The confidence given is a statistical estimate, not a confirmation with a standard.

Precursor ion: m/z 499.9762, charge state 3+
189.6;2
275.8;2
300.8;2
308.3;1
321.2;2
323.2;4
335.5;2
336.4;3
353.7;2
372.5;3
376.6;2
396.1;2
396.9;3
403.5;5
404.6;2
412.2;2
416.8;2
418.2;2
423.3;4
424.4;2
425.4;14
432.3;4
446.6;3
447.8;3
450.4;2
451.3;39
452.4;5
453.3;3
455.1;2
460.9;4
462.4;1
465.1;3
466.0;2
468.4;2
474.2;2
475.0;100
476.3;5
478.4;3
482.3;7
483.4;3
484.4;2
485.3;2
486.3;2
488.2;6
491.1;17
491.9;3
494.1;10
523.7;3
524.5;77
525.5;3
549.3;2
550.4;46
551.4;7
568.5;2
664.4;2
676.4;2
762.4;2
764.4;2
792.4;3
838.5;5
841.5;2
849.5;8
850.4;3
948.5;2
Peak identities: 451.3 y1 | 792.4 b5 | 396.9 b5^2 | 849.5 b6 | 425.4 b6^2 | 524.5 b8^2 | 475.0 y6^2 or b7^2 | 550.4 y2 or b3 | 494.1 p-H2O^3 | 452.4 y1 M+1 | 850.4 b6 M+1
Peptide: [+304.2071]-SASIEGVVK[+304.2071]
Confidence: 0.95
Not ruled out: none in contention
Calculated mass: 1496.9059 Da
Error: +0.6 ppm
Intensity explained: 66%
Bonds covered: 3 of 8
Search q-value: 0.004
Protein: Ribosomal L1 domain-containing protein CG13096 (CG13096, Q9VLK2)
Position in protein: 15-23
Precursor neutral mass: 1496.907 Da
Stretches of unproven order: S1-E5

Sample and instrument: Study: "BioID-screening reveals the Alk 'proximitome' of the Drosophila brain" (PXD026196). The sample originates from Drosophila melanogaster. Digestion enzyme: trypsin. Fragmentation: CID; instrument: Orbitrap Fusion Lumos. Fragment m/z values are accurate only to about 0.5.